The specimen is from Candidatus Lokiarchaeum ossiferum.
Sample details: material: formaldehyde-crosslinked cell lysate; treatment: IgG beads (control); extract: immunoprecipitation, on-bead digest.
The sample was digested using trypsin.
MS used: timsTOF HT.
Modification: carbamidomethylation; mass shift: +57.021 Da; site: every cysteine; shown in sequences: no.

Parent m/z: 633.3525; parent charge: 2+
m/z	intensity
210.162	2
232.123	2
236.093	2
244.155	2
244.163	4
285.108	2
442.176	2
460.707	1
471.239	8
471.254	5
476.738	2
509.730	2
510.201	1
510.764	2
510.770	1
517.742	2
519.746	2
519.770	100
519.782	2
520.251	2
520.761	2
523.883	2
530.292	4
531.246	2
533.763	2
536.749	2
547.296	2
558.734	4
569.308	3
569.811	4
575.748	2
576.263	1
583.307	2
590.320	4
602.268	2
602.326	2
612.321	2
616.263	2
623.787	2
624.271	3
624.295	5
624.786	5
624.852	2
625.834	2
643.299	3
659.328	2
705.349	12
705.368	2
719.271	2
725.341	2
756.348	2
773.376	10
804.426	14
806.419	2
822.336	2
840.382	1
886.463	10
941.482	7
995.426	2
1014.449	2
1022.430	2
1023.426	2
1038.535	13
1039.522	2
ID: KVPHVDVNTTR, almost certain
Modifications: none
Molecular formula: C54H92N18O17
Calculated monoisotopic mass: 1264.6888 Da
Precursor mass error: +1.3 ppm
Intensity explained: 56%
Bonds covered: 6 of 10
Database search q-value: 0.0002
Species: Candidatus Lokiarchaeum
Neutral mass: 1264.690 Da
Stretches of unproven order: V7-R11
Assigned peaks:
210.162	2	b(2)-H2O+
232.123	2	unassigned
236.093	2	unassigned
244.155	2	unassigned
244.163	4	unassigned
285.108	2	unassigned
442.176	2	unassigned
460.707	1	unassigned
471.239	8	y(8)++
471.254	5	unassigned
476.738	2	unassigned
509.730	2	unassigned
510.201	1	unassigned
510.764	2	y(9)-H2O++
510.770	1	unassigned
517.742	2	unassigned
519.746	2	unassigned
519.770	100	y(9)++
519.782	2	unassigned
520.251	2	unassigned
520.761	2	unassigned
523.883	2	unassigned
530.292	4	unassigned
531.246	2	unassigned
533.763	2	unassigned
536.749	2	unassigned
547.296	2	unassigned
558.734	4	unassigned
569.308	3	y(10)++
569.811	4	y(10)++ isotope
575.748	2	unassigned
576.263	1	unassigned
583.307	2	unassigned
590.320	4	y(5)+
602.268	2	unassigned
602.326	2	unassigned
612.321	2	unassigned
616.263	2	unassigned
623.787	2	unassigned
624.271	3	unassigned
624.295	5	unassigned
624.786	5	unassigned
624.852	2	unassigned
625.834	2	unassigned
643.299	3	unassigned
659.328	2	unassigned
705.349	12	y(6)+
705.368	2	unassigned
719.271	2	unassigned
725.341	2	unassigned
756.348	2	unassigned
773.376	10	unassigned
804.426	14	y(7)+
806.419	2	unassigned
822.336	2	unassigned
840.382	1	unassigned
886.463	10	unassigned
941.482	7	y(8)+
995.426	2	unassigned
1014.449	2	unassigned
1022.430	2	unassigned
1023.426	2	unassigned
1038.535	13	y(9)+
1039.522	2	unassigned